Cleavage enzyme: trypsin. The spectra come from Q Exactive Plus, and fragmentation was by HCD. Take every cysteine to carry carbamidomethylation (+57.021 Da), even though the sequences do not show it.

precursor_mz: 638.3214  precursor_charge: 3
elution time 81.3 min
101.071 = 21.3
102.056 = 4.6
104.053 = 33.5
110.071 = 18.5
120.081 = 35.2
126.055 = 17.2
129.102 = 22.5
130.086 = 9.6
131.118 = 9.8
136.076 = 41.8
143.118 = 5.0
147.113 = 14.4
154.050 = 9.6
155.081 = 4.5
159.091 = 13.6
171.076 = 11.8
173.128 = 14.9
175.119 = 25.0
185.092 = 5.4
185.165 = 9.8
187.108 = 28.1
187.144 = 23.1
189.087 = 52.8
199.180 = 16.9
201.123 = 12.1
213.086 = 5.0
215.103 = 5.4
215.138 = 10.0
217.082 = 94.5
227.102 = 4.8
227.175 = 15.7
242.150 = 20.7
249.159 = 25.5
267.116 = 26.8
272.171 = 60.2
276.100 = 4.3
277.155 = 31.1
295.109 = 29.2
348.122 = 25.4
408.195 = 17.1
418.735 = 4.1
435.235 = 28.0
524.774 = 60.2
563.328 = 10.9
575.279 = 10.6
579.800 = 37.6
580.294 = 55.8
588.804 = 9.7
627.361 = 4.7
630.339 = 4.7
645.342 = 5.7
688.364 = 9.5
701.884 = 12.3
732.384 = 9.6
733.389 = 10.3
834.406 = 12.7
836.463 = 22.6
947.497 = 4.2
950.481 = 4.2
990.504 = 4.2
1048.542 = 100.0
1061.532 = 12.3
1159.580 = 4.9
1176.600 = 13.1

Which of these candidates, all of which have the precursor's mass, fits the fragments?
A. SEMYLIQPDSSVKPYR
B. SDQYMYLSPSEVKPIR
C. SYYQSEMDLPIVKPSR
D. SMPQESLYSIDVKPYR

A. b and y ions matched to peaks: 13 for A, 2 for B, 1 for C and 4 for D.

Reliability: near certain, 99%
Ions assigned:
101.071  imm(Q)
102.056  imm(E)
104.053  imm(M)
136.076  imm(Y)
175.119  y1
185.092  internal-PD-CO
187.108  internal-SV
189.087  a2
199.180  internal-LI-CO
213.086  internal-PD
217.082  b2
227.175  internal-LI
242.150  internal-IQ
249.159  internal-YL-CO
267.116  internal-MY-CO
277.155  internal-YL
295.109  internal-MY
348.122  b3
408.195  internal-MYL
418.735  y7++
435.235  y3
524.774  y9++
563.328  y4
579.800  y10-H2O++
580.294  y10-NH3++
588.804  y10++
645.342  y11++
701.884  y12++
836.463  y7
1048.542  y9
1159.580  y10-NH3
1176.600  y10